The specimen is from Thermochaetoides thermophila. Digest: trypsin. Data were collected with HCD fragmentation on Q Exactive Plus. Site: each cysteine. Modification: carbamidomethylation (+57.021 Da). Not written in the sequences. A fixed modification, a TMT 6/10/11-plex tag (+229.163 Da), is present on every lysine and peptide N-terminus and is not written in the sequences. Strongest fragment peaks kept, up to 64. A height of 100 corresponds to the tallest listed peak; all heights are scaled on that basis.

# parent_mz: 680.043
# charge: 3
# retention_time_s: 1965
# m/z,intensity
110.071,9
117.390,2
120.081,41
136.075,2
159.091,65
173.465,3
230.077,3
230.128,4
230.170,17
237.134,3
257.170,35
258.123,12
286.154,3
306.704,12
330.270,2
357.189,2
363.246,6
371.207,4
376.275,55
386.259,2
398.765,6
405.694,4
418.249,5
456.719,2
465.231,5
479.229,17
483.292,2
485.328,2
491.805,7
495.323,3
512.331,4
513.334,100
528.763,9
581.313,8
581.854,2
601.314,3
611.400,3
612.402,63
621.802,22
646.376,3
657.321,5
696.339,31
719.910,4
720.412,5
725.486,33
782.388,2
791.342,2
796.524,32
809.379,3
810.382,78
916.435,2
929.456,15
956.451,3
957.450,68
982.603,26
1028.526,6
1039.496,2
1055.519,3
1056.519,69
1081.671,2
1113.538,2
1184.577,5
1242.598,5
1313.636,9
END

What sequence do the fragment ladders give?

Precursor: m/z 680.043; charge: 3+; neutral mass: 2037.107 Da.

The y ions, taken from the C-terminus, build up from water plus a proton (19.018):
y1 376.275: +357.257 = K(+229.16)
y2 513.334: +137.059 = H
y3 612.402: +99.068 = V
y4 725.486: +113.084 = L/I
y5 796.524: +71.038 = A
y6 982.603: +186.079 = W
y7 1081.671: +99.068 = V
What remains between the final y ion and the whole peptide (MH+)? 956.44 = a stretch of undetermined residues

b ions, from the N-terminus, starting at a proton (1.007):
b2 418.249: +417.242 = a gap consistent with G + M, or S + T, after taking off the terminal +229.16
b3 581.313: +163.064 = Y
b4 696.339: +115.026 = D
b5 810.382: +114.043 = N
b6 957.450: +147.068 = F
b7 1056.519: +99.069 = V
b8 1242.598: +186.079 = W
b9 1313.636: +71.038 = A

Putting the steps together: [417.242 Da]YDNFVWALVHK. This is not a full sequence. L stands for leucine or isoleucine, which have the same mass.

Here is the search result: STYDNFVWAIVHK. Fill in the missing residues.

Gap 417.242 -> (tmt)-ST (417.243)
Peptide mass: 2037.109 Da (calculated).

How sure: near certain
Ions assigned: y1 = 376.275; y2 = 513.334; y2^2+ = 257.170; y3 = 612.402; y3^2+ = 306.704; y4 = 725.486; y4^2+ = 363.246; y5 = 796.524; y5^2+ = 398.765; y6 = 982.603; y6^2+ = 491.805; y7 = 1081.671; b2 = 418.249; b3 = 581.313; b4 = 696.339; b5 = 810.382; b6 = 957.450; b7 = 1056.519; b8 = 1242.598; b9 = 1313.636; y2-18 = 495.323; y6-17^2+ = 483.292; b7-17 = 1039.496; a5 = 782.388; a6 = 929.456; a7 = 1028.526; internal-DN = 230.077; internal-WA-28 = 230.128; internal-VH = 237.134; internal-WA = 258.123; internal-VW = 286.154; internal-VWA = 357.189; internal-WAI = 371.207; Imm-H = 110.071; Imm-F = 120.081; Imm-Y = 136.075; Imm-W = 159.091; cleaved tag = 230.170